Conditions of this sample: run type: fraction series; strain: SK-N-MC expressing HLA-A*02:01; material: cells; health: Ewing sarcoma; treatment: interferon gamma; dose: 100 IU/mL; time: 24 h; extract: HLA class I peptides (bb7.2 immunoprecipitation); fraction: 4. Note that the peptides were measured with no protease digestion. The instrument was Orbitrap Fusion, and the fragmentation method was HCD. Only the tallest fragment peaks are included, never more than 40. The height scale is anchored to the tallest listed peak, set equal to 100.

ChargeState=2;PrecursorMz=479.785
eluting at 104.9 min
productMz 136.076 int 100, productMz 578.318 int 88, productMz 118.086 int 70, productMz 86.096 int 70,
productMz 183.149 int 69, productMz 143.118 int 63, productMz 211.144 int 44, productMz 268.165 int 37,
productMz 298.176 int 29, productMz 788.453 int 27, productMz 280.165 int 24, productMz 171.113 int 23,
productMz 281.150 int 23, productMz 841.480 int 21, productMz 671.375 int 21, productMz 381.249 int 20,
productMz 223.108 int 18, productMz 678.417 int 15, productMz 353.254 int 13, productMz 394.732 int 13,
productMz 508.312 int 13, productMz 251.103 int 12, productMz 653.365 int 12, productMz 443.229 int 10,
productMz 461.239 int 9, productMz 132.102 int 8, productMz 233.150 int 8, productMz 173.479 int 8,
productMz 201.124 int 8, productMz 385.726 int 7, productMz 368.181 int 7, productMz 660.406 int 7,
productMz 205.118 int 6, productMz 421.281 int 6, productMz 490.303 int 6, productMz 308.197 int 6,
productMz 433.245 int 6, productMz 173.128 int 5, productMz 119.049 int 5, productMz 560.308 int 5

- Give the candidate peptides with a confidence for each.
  {"GLPIPLSYV": "99%"}

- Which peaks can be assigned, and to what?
    136.076 imm. Y
  578.318 y(5)
  118.086 y(1)
  86.096 imm. L/I
  183.149 int LP-28
  143.118 a(2)
  211.144 int LP
  268.165 b(3)
  298.176 int PLS
  788.453 y(7)
  280.165 int PLS-18
  171.113 b(2)
  281.150 y(2)
  841.480 b(8)
  671.375 int PIPLSY
  381.249 b(4)
  223.108 int SY-28
  678.417 b(7)
  353.254 a(4)
  508.312 int PIPLS
  251.103 int SY
  461.239 int PLSY
  201.124 int LS
  368.181 y(3)
  660.406 b(7)-18
  421.281 int LPIP
  308.197 int PIP
  173.128 int LS-28
  560.308 y(5)-18

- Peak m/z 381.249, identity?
  At m/z 381.249: b(4), corresponding to the first 4 residues (GLPI), charge 1+.